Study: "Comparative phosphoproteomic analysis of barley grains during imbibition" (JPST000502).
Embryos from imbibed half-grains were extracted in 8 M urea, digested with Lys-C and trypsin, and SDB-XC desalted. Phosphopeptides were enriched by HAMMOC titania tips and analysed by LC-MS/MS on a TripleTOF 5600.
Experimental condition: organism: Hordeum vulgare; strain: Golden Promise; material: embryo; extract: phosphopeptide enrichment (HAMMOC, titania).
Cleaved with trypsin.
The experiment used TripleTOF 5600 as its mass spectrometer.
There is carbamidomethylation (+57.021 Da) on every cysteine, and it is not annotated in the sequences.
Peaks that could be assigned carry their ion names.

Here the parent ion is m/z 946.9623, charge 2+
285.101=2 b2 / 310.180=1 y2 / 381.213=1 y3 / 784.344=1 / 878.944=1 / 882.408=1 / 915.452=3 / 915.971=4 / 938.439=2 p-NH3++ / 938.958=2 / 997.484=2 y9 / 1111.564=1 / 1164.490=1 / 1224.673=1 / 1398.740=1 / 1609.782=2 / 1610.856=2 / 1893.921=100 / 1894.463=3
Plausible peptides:
* HM(ox)GPGSSIINTTSVNAYK (possible)
Observed mass: 1891.910 Da